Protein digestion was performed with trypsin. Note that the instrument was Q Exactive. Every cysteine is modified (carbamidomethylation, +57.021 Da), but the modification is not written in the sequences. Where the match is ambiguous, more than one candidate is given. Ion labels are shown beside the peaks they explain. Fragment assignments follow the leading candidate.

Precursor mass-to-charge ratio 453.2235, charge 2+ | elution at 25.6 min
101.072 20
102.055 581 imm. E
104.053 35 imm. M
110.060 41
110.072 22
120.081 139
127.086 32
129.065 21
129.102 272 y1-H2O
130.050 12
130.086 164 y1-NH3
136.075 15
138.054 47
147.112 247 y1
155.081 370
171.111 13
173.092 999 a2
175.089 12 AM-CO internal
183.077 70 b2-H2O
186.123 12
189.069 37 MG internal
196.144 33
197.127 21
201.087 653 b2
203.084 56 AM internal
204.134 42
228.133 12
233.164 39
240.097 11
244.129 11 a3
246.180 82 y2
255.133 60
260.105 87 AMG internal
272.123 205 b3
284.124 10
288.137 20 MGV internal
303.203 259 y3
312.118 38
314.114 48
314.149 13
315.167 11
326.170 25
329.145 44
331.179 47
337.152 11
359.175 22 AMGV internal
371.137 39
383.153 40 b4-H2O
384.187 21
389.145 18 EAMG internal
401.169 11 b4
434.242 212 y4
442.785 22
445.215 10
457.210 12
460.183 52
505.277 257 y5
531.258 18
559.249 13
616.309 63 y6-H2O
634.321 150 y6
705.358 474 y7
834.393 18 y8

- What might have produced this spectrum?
  AEAEAMGVK
How sure: 99%
Could also be: n/a

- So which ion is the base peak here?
  m/z 173.092 corresponds to a2, i.e. the first 2 residues (AE), charge 1+, minus CO.

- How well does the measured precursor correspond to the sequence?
  m/z (calc) = 453.2235; error = 0.0 ppm.

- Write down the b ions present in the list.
  b2, b3 and b4.

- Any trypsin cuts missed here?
  The peptide contains none.